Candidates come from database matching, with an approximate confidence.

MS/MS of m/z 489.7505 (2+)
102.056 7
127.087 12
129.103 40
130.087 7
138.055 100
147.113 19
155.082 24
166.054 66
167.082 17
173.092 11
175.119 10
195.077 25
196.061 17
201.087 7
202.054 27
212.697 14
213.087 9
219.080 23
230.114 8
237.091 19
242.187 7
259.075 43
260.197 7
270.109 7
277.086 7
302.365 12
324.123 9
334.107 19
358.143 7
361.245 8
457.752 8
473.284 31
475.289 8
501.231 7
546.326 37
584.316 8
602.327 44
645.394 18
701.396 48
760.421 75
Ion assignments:
147.113	y1 +K
260.197	y2 +L
361.245	y3 +T
475.289	y4 +N
546.326	y5 +A
645.394	y6 +V
760.421	y7 +D
219.080	b2 +AM[+15.9949]
334.107	b3 +D
129.103	y1-H2O
130.087	y1-NH3
242.187	y2-H2O
155.082	b2-CH4SO
270.109	b3-CH4SO
457.752	prec-CH4SO(2+)
Candidate peptides:
#1 AM[+15.9949]DVANTLK: 0.99
Modifications: oxidation on M2
Formula: C40H71N11O15S
Monoisotopic mass: 977.4852 Da
Cleavages seen: 7 of 8
Neutral mass: 977.486 Da
Cleavage: one end was not made by the enzyme

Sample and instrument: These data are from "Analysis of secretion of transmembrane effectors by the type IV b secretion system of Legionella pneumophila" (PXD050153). The sample is from Legionella pneumophila. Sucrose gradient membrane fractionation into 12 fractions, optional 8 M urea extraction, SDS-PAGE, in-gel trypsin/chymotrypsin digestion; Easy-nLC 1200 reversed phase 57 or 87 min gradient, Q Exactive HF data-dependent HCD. Digestion protease: trypsin. Dissociation method: HCD.